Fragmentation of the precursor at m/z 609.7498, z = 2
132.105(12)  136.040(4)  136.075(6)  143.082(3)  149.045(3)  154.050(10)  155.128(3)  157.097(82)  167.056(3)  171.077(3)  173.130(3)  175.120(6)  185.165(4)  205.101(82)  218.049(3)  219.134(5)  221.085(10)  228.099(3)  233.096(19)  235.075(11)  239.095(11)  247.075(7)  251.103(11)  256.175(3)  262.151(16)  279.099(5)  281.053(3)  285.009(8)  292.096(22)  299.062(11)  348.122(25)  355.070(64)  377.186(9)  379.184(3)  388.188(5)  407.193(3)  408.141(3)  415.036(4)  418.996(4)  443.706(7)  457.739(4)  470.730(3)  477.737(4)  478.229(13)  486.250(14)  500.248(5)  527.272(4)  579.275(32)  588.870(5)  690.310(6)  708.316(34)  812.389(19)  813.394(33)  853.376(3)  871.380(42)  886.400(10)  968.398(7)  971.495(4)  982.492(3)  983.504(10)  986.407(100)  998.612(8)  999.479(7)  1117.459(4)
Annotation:
175.120  y1 +R
262.151  y2 +S
478.229  y4 +SE
579.275  y5 +T
708.316  y6 +E
871.380  y7 +Y
986.407  y8 +D
233.096  b2 +TM
348.122  b3 +D
690.310  y6-18
853.376  y7-18
968.398  y8-18
205.101  a2
247.075  MD internal
251.103  DY-28 internal
279.099  DY internal
408.141  DYE internal
136.075  immonium Y
Plausible peptides:
  TMDYETSESR, probability 99%
Molecular formula: C48H75N13O22S | Error: -1.6 ppm | Share of listed intensity explained: 48% | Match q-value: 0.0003 | Neutral mass: 1217.485 Da

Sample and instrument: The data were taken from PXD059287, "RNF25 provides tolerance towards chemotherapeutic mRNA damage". Taxon: Homo sapiens. Sample conditions: strain: HAP1; material: cells; dose: 5 µM; time: 4 hours; extract: diGly (ubiquitin remnant) peptide enrichment. The protease here was trypsin. The fragmentation method was HCD, and the measurements were made on Q Exactive Plus.